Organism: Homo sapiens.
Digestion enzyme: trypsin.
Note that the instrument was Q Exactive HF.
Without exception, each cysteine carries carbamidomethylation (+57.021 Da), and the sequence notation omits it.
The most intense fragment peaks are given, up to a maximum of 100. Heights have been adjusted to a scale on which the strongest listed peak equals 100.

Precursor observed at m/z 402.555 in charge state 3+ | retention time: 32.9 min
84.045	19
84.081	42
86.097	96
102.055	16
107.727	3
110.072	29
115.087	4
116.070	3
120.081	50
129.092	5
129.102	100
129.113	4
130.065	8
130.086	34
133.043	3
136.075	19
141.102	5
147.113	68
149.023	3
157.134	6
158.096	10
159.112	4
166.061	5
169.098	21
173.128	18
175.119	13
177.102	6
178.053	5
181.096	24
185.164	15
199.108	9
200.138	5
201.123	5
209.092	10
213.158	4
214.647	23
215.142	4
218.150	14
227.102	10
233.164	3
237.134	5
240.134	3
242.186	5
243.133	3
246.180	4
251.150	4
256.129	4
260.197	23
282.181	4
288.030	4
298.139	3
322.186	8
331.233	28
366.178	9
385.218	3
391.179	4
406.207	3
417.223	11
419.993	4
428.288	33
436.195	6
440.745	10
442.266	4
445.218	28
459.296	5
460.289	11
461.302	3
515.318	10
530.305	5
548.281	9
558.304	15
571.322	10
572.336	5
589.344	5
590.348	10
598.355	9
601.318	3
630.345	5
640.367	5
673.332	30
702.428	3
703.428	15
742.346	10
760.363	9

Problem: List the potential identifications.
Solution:
#1 EPVHLDSPAIK: 99%

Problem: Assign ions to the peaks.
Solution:
  129.10 y1-18
  86.10 immonium L/I
  147.11 y1
  84.08 immonium K-17
  130.09 y1-17
  428.29 y4
  673.33 b6-18
  110.07 immonium H
  445.22 b4-18
  331.23 y3
  214.65 y4(2+)
  260.20 y2
  169.10 int. PA
  84.05 immonium E-18
  102.06 a1
  558.30 b5-18
  209.09 b2-18
  227.10 b2
  515.32 y5
  440.75 y8(2+)
  366.18 int. HLD
  199.11 a2
  760.36 b7-18
  237.13 int. VH
  242.19 y2-18
  630.35 y6
  141.10 int. PA-28
  256.13 int. SPA
  251.15 int. HL
  282.18 int. PAI

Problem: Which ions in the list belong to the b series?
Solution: b2.

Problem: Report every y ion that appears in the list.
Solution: y1, y2, y3, y4, y5, y6 and y8.